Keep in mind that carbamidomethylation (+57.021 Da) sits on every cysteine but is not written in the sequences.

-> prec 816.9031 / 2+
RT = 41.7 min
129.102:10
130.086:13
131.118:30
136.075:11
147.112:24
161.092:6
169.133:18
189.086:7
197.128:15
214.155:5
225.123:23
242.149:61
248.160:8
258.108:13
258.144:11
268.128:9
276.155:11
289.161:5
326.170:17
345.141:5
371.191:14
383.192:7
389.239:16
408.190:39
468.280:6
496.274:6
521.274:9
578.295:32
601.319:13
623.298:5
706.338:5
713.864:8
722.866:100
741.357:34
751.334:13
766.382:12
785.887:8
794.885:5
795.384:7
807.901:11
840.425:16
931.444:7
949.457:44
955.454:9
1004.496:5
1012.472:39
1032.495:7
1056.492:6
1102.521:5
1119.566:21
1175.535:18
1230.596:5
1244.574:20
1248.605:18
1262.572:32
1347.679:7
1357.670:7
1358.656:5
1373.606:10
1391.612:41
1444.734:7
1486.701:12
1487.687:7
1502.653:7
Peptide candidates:
#1 TSPVEGLPGTAPDLEK, carrying a sodium ion in place of a proton (+21.982 Da) at an undetermined site	90%
Organism: Mus musculus | Measured neutral mass: 1631.792 Da
Ions assigned: 129.10 -> y1-H2O, 130.09 -> y1-NH3, 147.11 -> y1, 161.09 -> a2, 189.09 -> b2, 258.14 -> a3, 268.13 -> b3-H2O, 276.16 -> y2, 326.17 -> PVE internal, 383.19 -> PVEG internal, 389.24 -> y3, 496.27 -> PVEGL internal, 623.30 -> y5, 713.86 -> y14-H2O²⁺, 722.87 -> y14²⁺, 766.38 -> y15²⁺, 795.38 -> y7, 807.90 -> precursor-H2O²⁺, 931.44 -> y9-H2O, 949.46 -> y9, 1119.57 -> y11, 1230.60 -> y12-H2O, 1244.57 -> b13, 1248.61 -> y12, 1347.68 -> y13, 1357.67 -> b14, 1444.73 -> y14, 1486.70 -> b15

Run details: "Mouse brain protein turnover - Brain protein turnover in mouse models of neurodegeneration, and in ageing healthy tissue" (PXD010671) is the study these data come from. The biological source of the sample is Mus musculus. Experimental condition: medium: heavy lysine (13C6-lysine) diet. Proteolysis was carried out with trypsin. Recorded with HCD fragmentation (instrument: Q Exactive).